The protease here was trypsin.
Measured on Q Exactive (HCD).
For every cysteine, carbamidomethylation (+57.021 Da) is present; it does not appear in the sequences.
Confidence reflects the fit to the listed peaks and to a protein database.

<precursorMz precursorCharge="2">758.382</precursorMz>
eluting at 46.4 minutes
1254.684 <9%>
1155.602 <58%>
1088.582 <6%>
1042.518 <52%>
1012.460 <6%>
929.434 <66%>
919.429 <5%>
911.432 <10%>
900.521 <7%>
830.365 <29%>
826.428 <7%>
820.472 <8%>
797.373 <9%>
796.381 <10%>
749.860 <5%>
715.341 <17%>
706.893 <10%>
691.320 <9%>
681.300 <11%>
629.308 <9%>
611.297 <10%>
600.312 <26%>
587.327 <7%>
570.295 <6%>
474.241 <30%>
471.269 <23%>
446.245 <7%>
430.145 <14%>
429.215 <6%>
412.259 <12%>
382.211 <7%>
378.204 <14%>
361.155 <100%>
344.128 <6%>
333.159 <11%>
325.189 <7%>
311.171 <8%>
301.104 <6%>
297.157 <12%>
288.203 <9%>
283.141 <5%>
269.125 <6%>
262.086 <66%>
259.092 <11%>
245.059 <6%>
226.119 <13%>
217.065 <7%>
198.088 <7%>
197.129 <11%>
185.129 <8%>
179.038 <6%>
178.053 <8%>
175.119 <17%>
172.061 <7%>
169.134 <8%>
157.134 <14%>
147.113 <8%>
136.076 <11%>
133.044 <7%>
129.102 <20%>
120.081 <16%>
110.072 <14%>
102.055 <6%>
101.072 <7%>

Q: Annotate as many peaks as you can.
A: y1 at 175.12; y4 at 471.27; y5 at 600.31; y6 at 715.34; y7 at 830.37; y8 at 929.43; y9 at 1042.52; y10 at 1155.60; b2 at 262.09; b3 at 361.16; b4 at 474.24; b5 at 587.33; y8-H2O at 911.43; b2-CH4SO at 198.09; b2-NH3 at 245.06; b3-CH4SO at 297.16; b3-NH3 at 344.13; b5-NH3 at 570.30; a3 at 333.16; a4 at 446.25; parent-NH3^2 at 749.86; internal-PQ at 226.12; immonium Q at 101.07; immonium E at 102.06

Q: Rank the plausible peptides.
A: M(+15.99)NVLIVDDEPQAR (confidence 0.99)

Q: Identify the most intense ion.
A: The m/z 361.155 peak is b3, meaning the first 3 residues (MNV), charge 1+.

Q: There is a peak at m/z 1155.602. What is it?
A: It is y10 at m/z 1155.602: the last 10 residues (LIVDDEPQAR), charge 1+.